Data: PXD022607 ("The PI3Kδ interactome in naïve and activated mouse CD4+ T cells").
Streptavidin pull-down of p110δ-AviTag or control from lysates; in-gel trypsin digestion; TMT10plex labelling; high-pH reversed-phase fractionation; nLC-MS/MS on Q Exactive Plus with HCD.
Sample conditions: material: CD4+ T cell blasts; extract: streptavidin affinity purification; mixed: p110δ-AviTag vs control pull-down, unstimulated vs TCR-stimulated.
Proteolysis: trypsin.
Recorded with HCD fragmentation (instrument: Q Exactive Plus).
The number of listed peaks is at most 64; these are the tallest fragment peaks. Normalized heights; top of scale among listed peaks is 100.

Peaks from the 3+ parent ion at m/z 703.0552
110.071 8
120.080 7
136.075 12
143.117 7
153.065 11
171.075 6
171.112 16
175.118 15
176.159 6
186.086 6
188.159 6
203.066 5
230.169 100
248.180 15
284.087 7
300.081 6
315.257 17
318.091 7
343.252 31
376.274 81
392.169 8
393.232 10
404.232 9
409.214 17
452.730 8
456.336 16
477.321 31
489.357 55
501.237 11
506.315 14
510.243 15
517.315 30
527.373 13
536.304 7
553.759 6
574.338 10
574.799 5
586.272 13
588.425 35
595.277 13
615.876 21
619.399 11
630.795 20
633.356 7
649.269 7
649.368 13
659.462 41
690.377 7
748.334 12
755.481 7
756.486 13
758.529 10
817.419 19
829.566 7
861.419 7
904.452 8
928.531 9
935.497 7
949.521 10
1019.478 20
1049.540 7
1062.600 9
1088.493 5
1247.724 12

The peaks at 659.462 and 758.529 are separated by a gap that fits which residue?
The difference is 99.067, which corresponds to valine (V), residue mass 99.068.

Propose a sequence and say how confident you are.
(tmt)-SSLGQDSDSTAAVAVLK(tmt)
Reliability: very strong, 99%

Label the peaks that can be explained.
* 376.274 = y1
* 489.357 = y2
* 588.425 = y3
* 659.462 = y4
* 758.529 = y5
* 829.566 = y6
* 404.232 = b2
* 517.315 = b3
* 574.338 = b4
* 817.419 = b6
* 904.452 = b7
* 1019.478 = b8
* 1088.493 = b9-H2O
* 300.081 = DSD-H2O internal
* 318.091 = DSD internal
* 230.169 = whole tag

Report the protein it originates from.
MIT domain-containing protein 1 (Mitd1, Q8VDV8), residues 4 to 20.

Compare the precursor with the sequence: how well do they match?
Calculated m/z: 703.0597; error: -6.5 ppm.

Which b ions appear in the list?
b2, b3, b4, b6, b7 and b8.

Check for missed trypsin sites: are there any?
None present.